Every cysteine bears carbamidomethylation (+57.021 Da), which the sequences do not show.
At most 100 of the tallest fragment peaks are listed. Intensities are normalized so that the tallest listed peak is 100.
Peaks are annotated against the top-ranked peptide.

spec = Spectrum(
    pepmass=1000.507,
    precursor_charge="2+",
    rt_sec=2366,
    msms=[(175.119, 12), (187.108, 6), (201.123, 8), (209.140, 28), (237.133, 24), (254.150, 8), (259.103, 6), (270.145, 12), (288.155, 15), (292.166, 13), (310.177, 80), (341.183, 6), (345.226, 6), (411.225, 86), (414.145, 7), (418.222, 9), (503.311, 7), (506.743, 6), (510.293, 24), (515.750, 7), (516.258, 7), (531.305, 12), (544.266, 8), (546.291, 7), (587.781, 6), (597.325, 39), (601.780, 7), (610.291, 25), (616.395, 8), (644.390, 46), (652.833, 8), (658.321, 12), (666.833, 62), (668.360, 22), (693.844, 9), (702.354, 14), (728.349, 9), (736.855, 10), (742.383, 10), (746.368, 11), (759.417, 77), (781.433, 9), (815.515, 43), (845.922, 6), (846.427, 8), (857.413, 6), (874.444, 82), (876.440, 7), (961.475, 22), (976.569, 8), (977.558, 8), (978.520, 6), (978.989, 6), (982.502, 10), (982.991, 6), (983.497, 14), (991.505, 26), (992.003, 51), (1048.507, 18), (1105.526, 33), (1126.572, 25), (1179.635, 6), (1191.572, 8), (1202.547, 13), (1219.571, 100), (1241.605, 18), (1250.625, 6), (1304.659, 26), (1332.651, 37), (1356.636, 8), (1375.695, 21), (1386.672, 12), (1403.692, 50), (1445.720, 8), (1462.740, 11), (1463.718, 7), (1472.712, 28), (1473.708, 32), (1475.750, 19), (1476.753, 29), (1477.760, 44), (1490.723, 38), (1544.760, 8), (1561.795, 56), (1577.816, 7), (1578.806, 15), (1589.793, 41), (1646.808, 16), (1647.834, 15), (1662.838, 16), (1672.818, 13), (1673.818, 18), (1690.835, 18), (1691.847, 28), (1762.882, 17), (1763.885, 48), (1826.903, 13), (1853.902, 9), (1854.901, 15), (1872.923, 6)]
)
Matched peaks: y2 (310.18), y3 (411.23), y4 (510.29), y5 (597.33), y6 (668.36), y11 (1126.57), y12 (1241.61), y13 (1356.64), b3 (418.22), b4 (531.31), b5 (644.39), b6 (759.42), b7 (874.44), b8 (961.48), b9 (1048.51), b10 (1105.53), b11 (1219.57), b11++ (610.29), b12 (1332.65), b12++ (666.83), b13 (1403.69), b13++ (702.35), b14 (1490.72), b15 (1589.79), b16 (1690.84), b16++ (845.92), b17 (1853.90), y2-H2O (292.17), y17-NH3 (1826.90), b6-NH3 (742.38), b7-NH3 (857.41), b9-H2O++ (515.75), b10-H2O++ (544.27), b11-NH3 (1202.55), b11-NH3++ (601.78), b12-NH3++ (658.32), b13-NH3 (1386.67), b13-NH3++ (693.84), b14-H2O (1472.71), b14-NH3 (1473.71), b14-H2O++ (736.86), b16-H2O (1672.82), b16-NH3 (1673.82), a4 (503.31), a5 (616.40), a11 (1191.57), a12 (1304.66), a13 (1375.70), a14 (1462.74), a15 (1561.80), a16 (1662.84), precursor-H2O++ (991.51), precursor-NH3++ (992.00), int SV (187.11), int VT (201.12), int SGN (259.10), int SVT-H2O (270.15), int SVT (288.16), b16++ isotope (846.43), b16 isotope (1691.85), b17 isotope (1854.90)
Peptide: RFNLIDDSSGNLASVTYK
Match confidence: very high
Other candidates: none in contention
Matched intensity: 75%; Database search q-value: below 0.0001; Organism: Homo sapiens; Precursor neutral mass: 1998.999 Da; Residues the ladder does not order: R1-N3

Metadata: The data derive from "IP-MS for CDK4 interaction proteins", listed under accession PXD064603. Sample species: Homo sapiens. Flag immunoprecipitation-mass spectrometry was used to find proteins that interact with CDK4, seeking deubiquitinases that control CDK4 stability. HEK-293T cells were transfected with Flag-tagged CDK4 or an empty Flag vector and the anti-Flag pull-downs were compared. The peptides come from proteins digested with trypsin. Which instrument and fragmentation? Orbitrap Fusion Lumos and HCD.